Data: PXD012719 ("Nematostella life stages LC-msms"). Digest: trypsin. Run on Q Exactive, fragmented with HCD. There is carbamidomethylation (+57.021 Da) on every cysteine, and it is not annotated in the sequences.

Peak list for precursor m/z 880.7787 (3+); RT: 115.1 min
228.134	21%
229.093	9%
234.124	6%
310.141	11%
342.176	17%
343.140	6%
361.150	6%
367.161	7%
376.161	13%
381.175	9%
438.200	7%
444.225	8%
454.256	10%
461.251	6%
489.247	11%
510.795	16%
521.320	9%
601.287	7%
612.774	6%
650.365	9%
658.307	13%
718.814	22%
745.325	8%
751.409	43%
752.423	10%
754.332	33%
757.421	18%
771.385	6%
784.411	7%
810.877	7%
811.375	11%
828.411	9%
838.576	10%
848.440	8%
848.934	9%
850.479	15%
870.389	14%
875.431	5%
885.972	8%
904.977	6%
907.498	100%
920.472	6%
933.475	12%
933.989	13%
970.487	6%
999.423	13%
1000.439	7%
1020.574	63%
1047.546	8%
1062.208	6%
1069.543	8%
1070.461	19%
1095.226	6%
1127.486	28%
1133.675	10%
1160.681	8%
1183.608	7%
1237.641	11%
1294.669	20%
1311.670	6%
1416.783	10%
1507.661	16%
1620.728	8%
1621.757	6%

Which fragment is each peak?
521.320 -> y4, 650.365 -> y5 +E, 751.409 -> y6 +T, 850.479 -> y7 +V, 907.498 -> y8 +G, 454.256 -> y8^2+, 1020.574 -> y9 +L, 510.795 -> y9^2+, 1133.675 -> y10 +I, 1416.783 -> y13 +PDA, 757.421 -> y14^2+ +P, 885.972 -> y17^2+ +EAG, 1047.546 -> y20^2+ +SHV, 361.150 -> b3 +SSW, 870.389 -> b7, 999.423 -> b8 +E, 1070.461 -> b9 +A, 1127.486 -> b10 +G, 612.774 -> b11^2+ +P, 718.814 -> b13^2+ +PD, 1507.661 -> b14 +A, 754.332 -> b14^2+, 1620.728 -> b15 +I, 810.877 -> b15^2+, 343.140 -> b3-H2O, 745.325 -> b14-H2O^2+, 310.141 -> int. PPD, 367.161 -> int. GPPD, 381.175 -> int. PPDA, 811.375 -> b15^2+ isotope

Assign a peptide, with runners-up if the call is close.
  SSWWSHVEAGPPDAILGVTEAFKR [99%]

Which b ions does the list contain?
b3, b7, b8, b9, b10, b11, b13, b14 and b15.